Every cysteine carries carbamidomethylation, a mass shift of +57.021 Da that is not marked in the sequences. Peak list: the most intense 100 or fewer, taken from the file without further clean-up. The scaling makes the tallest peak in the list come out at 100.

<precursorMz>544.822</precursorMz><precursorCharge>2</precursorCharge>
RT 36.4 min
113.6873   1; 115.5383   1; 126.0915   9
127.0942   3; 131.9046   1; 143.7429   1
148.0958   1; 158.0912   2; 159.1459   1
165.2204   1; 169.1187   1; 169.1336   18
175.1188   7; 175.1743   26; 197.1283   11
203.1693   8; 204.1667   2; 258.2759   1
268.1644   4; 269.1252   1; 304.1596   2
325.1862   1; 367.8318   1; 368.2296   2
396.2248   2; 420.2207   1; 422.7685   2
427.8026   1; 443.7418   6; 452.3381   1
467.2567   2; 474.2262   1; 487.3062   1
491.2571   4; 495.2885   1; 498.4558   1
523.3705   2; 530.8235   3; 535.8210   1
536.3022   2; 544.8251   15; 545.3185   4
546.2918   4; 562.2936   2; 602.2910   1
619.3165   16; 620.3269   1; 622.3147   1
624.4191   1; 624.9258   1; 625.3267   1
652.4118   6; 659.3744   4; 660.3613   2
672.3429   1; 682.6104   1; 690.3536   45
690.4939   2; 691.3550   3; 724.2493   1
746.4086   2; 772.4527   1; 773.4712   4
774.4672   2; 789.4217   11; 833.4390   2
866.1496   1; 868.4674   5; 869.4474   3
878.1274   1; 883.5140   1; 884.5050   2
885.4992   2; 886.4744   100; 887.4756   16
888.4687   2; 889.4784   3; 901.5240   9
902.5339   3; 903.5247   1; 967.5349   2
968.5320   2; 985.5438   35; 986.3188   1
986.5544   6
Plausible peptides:
1. [Dimethyl:2H(4)]-AVPVAGAASASR (prob. 90%)
Modified residues: a deuterated dimethyl label on the N-terminus
Chemical formula: C46H77[2H]4N15O15
Explained intensity: 76%
Cleavages seen: 9 of 11
From protein: VPS10 domain-containing receptor SorCS2 (Sorcs2, Q9EPR5)
Protein positions: 118-129
Measured neutral mass: 1087.629 Da
Peak annotations:
y1: 175.1188
y4: 420.2207
y5: 491.2571
y6: 562.2936
y7: 619.3165
y8: 690.3536
y9: 789.4217
y10: 886.4744
y10++: 443.7418
y11: 985.5438
b2: 203.1693
y1-NH3: 158.0912
y5-NH3: 474.2262
y7-NH3: 602.2910
y8-H2O: 672.3429
y10-H2O: 868.4674
y10-NH3: 869.4474
y11-H2O: 967.5349
a2: 175.1743
prec-H2O++: 535.8210
prec++: 544.8251
internal VP-CO: 169.1336
internal VP: 197.1283
internal PVA: 268.1644
internal PVAG: 325.1862
internal PVAGA: 396.2248
y8 iso1: 691.3550
y10 iso1: 887.4756
y11-H2O iso1: 968.5320
y11 iso1: 986.5544

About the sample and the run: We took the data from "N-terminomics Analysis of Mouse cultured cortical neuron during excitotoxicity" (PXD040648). Sample from Mus musculus. Conditions of this sample: strain: C57BL/6; material: primary cortical neurons (embryonic, 7 days in vitro); medium: neurobasal medium with B27; extract: N-terminal peptide enrichment (TAILS); fraction: fraction 1. Proteolysis: trypsin. How were the spectra acquired? On LTQ Orbitrap, using HCD.